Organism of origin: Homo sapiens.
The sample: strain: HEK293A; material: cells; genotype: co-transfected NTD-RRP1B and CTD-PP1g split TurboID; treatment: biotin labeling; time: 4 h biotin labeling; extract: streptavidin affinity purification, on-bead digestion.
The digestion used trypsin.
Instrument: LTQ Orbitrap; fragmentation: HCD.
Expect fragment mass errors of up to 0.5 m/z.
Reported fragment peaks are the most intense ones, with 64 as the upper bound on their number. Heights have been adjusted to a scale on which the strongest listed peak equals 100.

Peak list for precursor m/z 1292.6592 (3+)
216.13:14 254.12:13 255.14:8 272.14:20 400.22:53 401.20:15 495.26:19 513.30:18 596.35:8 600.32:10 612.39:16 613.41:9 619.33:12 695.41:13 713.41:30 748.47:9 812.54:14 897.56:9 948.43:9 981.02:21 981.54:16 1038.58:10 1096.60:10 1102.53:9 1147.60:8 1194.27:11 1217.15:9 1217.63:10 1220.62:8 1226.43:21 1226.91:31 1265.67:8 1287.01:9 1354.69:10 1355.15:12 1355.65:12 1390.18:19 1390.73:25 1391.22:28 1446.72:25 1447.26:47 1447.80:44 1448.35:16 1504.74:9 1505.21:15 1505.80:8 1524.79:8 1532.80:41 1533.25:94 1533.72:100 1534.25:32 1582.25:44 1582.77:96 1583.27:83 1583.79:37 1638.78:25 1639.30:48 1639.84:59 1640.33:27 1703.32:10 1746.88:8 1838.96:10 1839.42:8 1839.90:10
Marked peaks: 272.14: y2; 619.33: y5; 748.47: y6; 948.43: y8; 1147.60: y10; 981.02: y18^2; 1102.53: y20^2; 1217.15: y22^2; 1355.15: y24^2; 1390.18: y25^2; 1446.72: y26^2; 1532.80: y28^2; 1582.77: y29^2; 1639.30: y30^2; 1703.32: y31^2; 1746.88: y32^2; 600.32: b6; 713.41: b7; 812.54: b8; 695.41: b7-H2O; 254.12: y2-H2O or y4^2; 1287.01: parent-H2O^3
Sequence: VTPSSKIVGDLAQFMVQNGLSRAEAEAQAEELSFPR
Confidence: probable
Not ruled out: none
Modified residues: none
Calculated mass: 3874.9524 Da
Mass error: +0.9 ppm
Bonds covered: 16 of 35
Protein: Pyruvate carboxylase, mitochondrial (PC, P11498)
Taxon: Homo sapiens